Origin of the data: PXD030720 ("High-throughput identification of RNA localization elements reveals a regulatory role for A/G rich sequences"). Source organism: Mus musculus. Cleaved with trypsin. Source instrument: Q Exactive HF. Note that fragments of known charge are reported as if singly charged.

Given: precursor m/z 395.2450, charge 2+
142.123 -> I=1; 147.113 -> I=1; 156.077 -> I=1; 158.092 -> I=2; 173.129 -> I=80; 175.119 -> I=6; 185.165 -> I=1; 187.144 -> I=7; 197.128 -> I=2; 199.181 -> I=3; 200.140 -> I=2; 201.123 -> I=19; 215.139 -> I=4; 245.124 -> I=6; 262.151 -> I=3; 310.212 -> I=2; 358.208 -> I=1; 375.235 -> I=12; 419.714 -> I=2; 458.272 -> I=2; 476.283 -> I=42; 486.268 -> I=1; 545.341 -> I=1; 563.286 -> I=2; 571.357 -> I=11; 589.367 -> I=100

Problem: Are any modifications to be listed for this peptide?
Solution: Negative.

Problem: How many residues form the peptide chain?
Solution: The peptide has 7 residues.

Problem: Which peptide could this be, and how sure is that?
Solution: SILTISR, secure

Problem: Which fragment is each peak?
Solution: 158.092 is y(1)-17, 173.129 is a(2), 175.119 is y(1), 187.144 is int. LT-28, 197.128 is int. LT-18, 201.123 is b(2), 215.139 is int. LT, 245.124 is y(2)-17, 262.151 is y(2), 358.208 is y(3)-17, 375.235 is y(3), 458.272 is y(4)-18, 476.283 is y(4), 571.357 is y(5)-18, 589.367 is y(5)

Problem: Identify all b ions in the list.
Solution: b2.